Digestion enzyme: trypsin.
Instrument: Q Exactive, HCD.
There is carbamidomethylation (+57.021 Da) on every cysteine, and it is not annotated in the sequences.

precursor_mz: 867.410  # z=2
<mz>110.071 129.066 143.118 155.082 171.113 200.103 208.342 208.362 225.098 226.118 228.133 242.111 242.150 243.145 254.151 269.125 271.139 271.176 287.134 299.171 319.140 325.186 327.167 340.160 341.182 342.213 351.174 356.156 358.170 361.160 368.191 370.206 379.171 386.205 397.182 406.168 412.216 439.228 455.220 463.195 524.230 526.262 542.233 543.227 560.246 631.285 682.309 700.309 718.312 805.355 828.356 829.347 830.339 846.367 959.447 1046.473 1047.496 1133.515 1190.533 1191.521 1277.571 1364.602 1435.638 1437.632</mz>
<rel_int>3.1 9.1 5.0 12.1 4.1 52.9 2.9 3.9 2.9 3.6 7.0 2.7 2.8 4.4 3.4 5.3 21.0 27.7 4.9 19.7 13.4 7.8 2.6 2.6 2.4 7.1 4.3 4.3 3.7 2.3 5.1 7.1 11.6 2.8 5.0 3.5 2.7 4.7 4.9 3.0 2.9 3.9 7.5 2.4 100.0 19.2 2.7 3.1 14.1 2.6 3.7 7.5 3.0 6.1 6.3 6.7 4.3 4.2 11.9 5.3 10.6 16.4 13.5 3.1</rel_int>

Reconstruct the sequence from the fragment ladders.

Precursor record: m/z 867.410 | charge 2+ | neutral mass 1732.805 Da.

The y series is read from the C-terminus and starts from water plus a proton (19.018):
y2 319.140: +300.122 = a gap (could be H + Y, or N + W, in either order)
y3 406.168: +87.028 = S
y4 463.195: +57.027 = G
y5 560.246: +97.051 = P
y6 631.285: +71.039 = A
y7 718.312: +87.027 = S
y8 846.367: +128.055 = Q
y9 959.447: +113.080 = L/I
y10 1046.473: +87.026 = S
y11 1133.515: +87.042 = S
y12 1190.533: +57.018 = G
y13 1277.571: +87.038 = S
y14 1364.602: +87.031 = S
y15 1435.638: +71.036 = A
Gap from the last y ion to MH+: 298.17 = a gap, left open

In the b series, reading runs from the N-terminus and begins at a proton (1.007):
b(n) 129.066: +128.059 = a gap (could be Q, or A + G, in either order)
b(n) 200.103: +71.037 = A
b(n) 299.171: +99.068 = V
b(n) 370.206: +71.035 = A

These singly charged ions give only part of the sequence: [128.059]AVASSGSSLQSAPGS[300.122]. I and L are not distinguished.

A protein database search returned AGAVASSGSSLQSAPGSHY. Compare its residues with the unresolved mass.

128.059: AG, 128.059 by calculation
300.122: HY, 300.122 by calculation
Whole peptide: calculated 1732.802 Da, measured 1732.805.

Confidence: 99%
Matched peaks:
m/z 110.07: H immonium
m/z 129.07: b(2)
m/z 143.12: internal AV-CO
m/z 155.08: internal PG
m/z 171.11: internal AV
m/z 200.10: b(3)
m/z 225.10: internal SH
m/z 226.12: internal APG
m/z 228.13: internal GAV
m/z 242.11: internal PGS
m/z 242.15: internal LQ
m/z 269.13: internal QSA-H2O
m/z 271.18: a(4)
m/z 287.13: internal QSA
m/z 299.17: b(4)
m/z 319.14: y(2)
m/z 342.21: a(5)
m/z 370.21: b(5)
m/z 379.17: internal PGSH
m/z 406.17: y(3)
m/z 439.23: b(6)-H2O
m/z 463.20: y(4)
m/z 526.26: b(7)-H2O
m/z 542.23: y(5)-H2O
m/z 560.25: y(5)
m/z 631.29: y(6)
m/z 700.31: y(7)-H2O
m/z 718.31: y(7)
m/z 828.36: y(8)-H2O
m/z 829.35: y(8)-NH3
m/z 846.37: y(8)
m/z 959.45: y(9)
m/z 1046.47: y(10)
m/z 1133.52: y(11)
m/z 1190.53: y(12)
m/z 1277.57: y(13)
m/z 1364.60: y(14)
m/z 1435.64: y(15)